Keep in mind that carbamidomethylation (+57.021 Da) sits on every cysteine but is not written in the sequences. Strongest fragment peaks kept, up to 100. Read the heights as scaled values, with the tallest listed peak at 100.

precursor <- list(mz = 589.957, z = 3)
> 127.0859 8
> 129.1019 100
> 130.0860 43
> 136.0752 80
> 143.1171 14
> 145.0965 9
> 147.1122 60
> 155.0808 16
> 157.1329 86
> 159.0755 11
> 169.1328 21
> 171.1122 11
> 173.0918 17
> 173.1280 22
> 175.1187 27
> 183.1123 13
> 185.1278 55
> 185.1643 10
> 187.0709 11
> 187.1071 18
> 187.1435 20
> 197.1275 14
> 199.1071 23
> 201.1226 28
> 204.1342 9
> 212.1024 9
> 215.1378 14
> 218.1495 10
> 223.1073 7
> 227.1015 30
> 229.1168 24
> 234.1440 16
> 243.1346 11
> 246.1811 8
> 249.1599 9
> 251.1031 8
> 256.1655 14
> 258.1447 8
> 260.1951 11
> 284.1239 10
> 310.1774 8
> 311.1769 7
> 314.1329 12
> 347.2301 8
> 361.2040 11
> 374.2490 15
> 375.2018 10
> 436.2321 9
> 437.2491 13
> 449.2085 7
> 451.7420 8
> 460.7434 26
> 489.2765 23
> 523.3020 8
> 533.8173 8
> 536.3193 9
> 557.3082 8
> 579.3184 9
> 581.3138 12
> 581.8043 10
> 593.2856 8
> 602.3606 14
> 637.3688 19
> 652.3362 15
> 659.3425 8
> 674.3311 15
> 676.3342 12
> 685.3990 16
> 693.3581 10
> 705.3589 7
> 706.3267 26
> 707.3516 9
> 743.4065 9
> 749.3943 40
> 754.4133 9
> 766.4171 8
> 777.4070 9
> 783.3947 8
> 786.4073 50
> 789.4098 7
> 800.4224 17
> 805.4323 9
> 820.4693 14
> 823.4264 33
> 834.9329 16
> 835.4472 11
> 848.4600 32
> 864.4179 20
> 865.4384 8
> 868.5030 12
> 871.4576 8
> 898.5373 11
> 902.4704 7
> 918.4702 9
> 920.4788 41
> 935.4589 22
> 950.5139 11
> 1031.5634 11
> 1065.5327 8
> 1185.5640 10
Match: AIATPESYADM(ox)LDRAK, 0.50; or AIATPESYADM(ox)IDRAK, 0.50
These differ only by I and L, which have the same mass.
Neutral mass: 1766.849 Da
What each peak is, assuming the first:
y1-H2O: 129.1019
y1-NH3: 130.0860
imm(Y): 136.0752
y1: 147.1122
a2: 157.1329
b2: 185.1278
y2-NH3: 201.1226
y2: 218.1495
b3: 256.1655
PES internal: 314.1329
y3: 374.2490
y6++: 375.2018
y4: 489.2765
y10++: 593.2856
y5: 602.3606
y12-CH4SO++: 674.3311
y6-CH4SO: 685.3990
y12++: 706.3267
y6: 749.3943
y7-CH4SO: 800.4224
y7: 864.4179
y8-CH4SO: 871.4576
y8: 935.4589
y10: 1185.5640

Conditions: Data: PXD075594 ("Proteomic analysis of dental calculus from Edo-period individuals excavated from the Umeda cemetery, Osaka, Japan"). Sample conditions: organism: Homo sapiens; material: dental calculus (archaeological). The enzyme used for digestion was trypsin. Fragmentation was carried out by HCD, with Q Exactive Plus as the instrument.